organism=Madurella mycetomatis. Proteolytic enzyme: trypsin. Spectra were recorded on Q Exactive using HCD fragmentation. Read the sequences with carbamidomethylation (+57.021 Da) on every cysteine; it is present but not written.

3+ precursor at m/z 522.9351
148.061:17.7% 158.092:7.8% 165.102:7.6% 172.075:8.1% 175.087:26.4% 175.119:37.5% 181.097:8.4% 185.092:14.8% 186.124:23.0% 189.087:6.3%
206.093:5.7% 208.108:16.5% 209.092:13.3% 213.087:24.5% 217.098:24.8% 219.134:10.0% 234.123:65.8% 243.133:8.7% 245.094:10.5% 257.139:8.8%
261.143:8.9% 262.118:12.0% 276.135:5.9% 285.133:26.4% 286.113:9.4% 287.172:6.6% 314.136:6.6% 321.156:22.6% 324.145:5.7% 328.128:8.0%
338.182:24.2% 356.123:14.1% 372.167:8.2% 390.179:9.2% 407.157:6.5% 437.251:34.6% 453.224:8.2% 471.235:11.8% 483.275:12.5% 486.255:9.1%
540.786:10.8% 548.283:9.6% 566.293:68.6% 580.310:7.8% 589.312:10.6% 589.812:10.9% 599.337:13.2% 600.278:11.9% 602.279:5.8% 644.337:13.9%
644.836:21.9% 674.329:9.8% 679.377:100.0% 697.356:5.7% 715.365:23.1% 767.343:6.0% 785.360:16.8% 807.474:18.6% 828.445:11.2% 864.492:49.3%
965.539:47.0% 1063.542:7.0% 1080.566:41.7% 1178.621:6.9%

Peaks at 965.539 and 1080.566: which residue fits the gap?
The residue matching the gap of 115.027 is aspartate (D), residue mass 115.027.

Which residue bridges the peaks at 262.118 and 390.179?
The residue matching the gap of 128.061 is glutamine (Q), residue mass 128.059.

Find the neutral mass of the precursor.
By the relation M = (m/z − 1.00728) × 3, M is 1565.783 Da.

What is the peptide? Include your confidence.
1. NFQPDTGKIEVYR (prob. 99%)

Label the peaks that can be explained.
158.09 = y1-NH3 | 175.12 = y1 | 185.09 = internal-PD-CO | 186.12 = internal-GK | 213.09 = internal-PD | 234.12 = a2 | 243.13 = internal-IE | 245.09 = b2-NH3 | 262.12 = b2 | 276.14 = internal-FQ | 287.17 = internal-TGK | 314.14 = internal-PDT | 321.16 = y2-NH3 | 338.18 = y2 | 372.17 = b3-H2O | 390.18 = b3 | 437.25 = y3 | 483.28 = y8 2+ | 540.79 = y9 2+ | 548.28 = y4-H2O | 566.29 = y4 | 580.31 = y10-H2O 2+ | 589.31 = y10 2+ | 589.81 = y10 2+ 13C | 644.34 = y11-H2O 2+ | 644.84 = y11-NH3 2+ | 679.38 = y5 | 807.47 = y6 | 864.49 = y7 | 965.54 = y8 | 1063.54 = y9-NH3 | 1080.57 = y9

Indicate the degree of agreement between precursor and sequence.
Theoretical m/z 522.9352; mass error -0.2 ppm.